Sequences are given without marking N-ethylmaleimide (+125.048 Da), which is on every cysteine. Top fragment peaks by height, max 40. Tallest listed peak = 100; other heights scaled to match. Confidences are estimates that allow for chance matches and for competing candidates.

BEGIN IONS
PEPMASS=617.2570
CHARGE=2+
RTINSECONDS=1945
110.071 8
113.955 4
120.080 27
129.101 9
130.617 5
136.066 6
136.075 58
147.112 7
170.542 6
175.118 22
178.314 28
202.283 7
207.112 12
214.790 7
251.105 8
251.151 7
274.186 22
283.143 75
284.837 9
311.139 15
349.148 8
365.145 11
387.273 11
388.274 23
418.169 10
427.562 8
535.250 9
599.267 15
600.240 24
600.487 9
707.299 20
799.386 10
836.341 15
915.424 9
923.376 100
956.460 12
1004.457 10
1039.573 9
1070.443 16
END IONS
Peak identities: 120.080: immonium F; 129.101: y1-H2O; 136.075: immonium Y; 147.112: y1; 283.143: a2; 311.139: b2; 535.250: y4; 707.299: y6; 836.341: y7; 923.376: y8; 1070.443: y9
Best candidate: YFSEGDMQEK
Chance of being right: 0.99
Competing matches: -
PTMs: none
Theoretical neutral mass: 1232.5020 Da
Matched intensity: 52%
Bonds covered: 6 of 9
Neutral mass: 1232.499 Da

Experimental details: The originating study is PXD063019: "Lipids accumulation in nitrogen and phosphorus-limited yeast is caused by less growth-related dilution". Organisms in this study: Yarrowia lipolytica and Rhodotorula toruloides. Recorded for this sample: strain: IFO0880; material: cells; method: label-free data-dependent acquisition, Orbitrap Fusion Lumos. Proteins were digested with trypsin. Fragmentation | HCD.